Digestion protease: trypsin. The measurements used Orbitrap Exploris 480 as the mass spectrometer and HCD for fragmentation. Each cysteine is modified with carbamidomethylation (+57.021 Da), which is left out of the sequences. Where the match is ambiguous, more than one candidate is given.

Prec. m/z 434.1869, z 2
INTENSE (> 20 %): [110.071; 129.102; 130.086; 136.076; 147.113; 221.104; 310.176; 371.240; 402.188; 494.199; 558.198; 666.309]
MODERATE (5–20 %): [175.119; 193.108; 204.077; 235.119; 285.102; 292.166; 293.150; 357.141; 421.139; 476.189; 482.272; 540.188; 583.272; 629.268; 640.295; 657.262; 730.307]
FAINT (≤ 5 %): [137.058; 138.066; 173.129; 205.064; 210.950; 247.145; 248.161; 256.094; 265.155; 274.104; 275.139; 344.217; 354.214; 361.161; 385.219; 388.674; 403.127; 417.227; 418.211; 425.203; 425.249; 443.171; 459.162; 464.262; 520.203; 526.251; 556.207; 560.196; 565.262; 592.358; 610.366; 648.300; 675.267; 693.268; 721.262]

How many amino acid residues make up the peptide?
Its length is 7 residues.

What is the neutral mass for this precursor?
With 1.00728 as the proton mass, (m/z − 1.00728) × 2 = 866.359 Da.

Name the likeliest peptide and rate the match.
#1 HM(+15.99)GTDYK (prob. 99%)

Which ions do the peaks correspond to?
110.07 → H immonium
129.10 → y1-H2O
130.09 → y1-NH3
136.08 → Y immonium
147.11 → y1
205.06 → internal-M(+15.99)G
221.10 → b2-CH4SO
256.09 → internal-GTD-H2O
274.10 → internal-GTD
285.10 → b2
292.17 → y2-H2O
293.15 → y2-NH3
310.18 → y2
357.14 → y6-NH3 2+
402.19 → precursor-CH4SO 2+
421.14 → internal-M(+15.99)GTD
425.20 → y3
443.17 → b4
494.20 → b5-CH4SO
526.25 → y4
540.19 → b5-H2O
558.20 → b5
565.26 → y5-H2O
583.27 → y5
657.26 → b6-CH4SO
666.31 → y6-CH4SO
693.27 → a6
721.26 → b6
730.31 → y6

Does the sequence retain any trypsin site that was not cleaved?
Zero missed sites.

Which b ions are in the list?
b2, b4, b5 and b6.

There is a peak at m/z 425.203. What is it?
Ion: y3. m/z: 425.203. Corresponds to the last 3 residues (DYK), charge 1+.